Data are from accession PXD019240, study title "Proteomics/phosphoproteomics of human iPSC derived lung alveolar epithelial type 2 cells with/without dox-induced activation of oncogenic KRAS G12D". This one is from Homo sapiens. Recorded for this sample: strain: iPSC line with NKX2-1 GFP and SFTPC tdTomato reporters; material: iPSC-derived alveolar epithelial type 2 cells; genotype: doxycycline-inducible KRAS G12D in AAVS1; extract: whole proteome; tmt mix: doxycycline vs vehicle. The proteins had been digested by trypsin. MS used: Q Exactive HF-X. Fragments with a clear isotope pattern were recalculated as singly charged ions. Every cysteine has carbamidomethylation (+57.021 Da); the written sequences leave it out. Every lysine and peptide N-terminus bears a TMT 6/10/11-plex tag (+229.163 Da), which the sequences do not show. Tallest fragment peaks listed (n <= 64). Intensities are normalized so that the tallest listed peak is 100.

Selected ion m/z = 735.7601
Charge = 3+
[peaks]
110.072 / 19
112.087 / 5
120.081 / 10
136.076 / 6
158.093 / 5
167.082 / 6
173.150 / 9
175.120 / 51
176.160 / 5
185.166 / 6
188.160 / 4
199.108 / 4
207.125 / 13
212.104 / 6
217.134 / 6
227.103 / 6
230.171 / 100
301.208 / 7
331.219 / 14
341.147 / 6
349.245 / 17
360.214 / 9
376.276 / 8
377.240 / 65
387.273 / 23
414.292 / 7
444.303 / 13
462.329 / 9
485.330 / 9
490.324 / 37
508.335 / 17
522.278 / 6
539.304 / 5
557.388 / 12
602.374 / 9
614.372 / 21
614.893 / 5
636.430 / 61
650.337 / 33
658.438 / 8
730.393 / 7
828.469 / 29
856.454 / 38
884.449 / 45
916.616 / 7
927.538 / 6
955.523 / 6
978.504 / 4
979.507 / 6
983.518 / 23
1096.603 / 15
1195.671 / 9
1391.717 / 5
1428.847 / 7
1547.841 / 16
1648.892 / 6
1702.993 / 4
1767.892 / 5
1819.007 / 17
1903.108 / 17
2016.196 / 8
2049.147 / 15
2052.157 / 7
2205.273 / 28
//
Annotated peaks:
- 175.120: y1 +R
- 387.273: y3 +LV
- 978.504: y9
- 1547.841: y12 +PKD
- 1648.892: y13 +T
- 331.219: b1 +T
- 444.303: b2 +L
- 557.388: b3 +L
- 658.438: b4 +T
- 1428.847: b9
- 1819.007: b13
- 158.093: y1-17
- 2205.273: precursor
- 112.087: Imm-R-17
- 120.081: Imm-F
- 230.171: tag ion
Best hit: TLLTPKDSNFAGDLVR (prob. 99%)
Formula: C93[13C]8H167N23[15N]2O29
Calculated monoisotopic mass: 2204.2571 Da
Mass error: +0.6 ppm
Share of listed intensity explained: 32%
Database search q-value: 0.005
Protein's organism: Homo sapiens
Order not fixed by the main ion series: P5-D7, S8-N9, F10-D13, L14-V15